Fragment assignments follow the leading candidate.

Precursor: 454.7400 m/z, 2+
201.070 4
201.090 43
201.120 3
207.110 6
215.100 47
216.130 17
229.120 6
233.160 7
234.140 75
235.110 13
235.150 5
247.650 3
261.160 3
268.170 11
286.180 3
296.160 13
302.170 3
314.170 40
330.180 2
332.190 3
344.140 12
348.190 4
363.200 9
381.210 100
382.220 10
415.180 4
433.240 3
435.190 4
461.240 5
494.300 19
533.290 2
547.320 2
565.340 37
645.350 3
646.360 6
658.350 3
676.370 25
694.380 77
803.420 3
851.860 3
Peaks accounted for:
234.140 y2
381.210 y3
494.300 y4
247.650 y4++
565.340 y5
694.380 y6
215.100 b2
344.140 b3
415.180 b4
216.130 y2-H2O
363.200 y3-H2O
547.320 y5-H2O
676.370 y6-H2O
261.160 internal-IF
296.160 internal-EAI-H2O
314.170 internal-EAI
330.180 internal-IFS-H2O
348.190 internal-IFS
Possible sequences:
  DVEAIFSK (0.95)
Modified residues: none
Chemical formula: C41H65N9O14
Calculated mass: 907.4651 Da
Precursor mass error: +0.4 ppm
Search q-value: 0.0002
Source protein: Heterogeneous nuclear ribonucleoprotein C (Hnrnpc, G3V9R8)
Position in protein: 32-39
Organism: Rattus norvegicus
Neutral mass: 907.465 Da
Peptide ends: one end was not made by the enzyme
Residues whose order the peaks leave open: D1-V2, S7-K8

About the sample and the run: The material is from Rattus norvegicus. The peptides come from proteins digested with trypsin. Instrument: Q Exactive HF-X.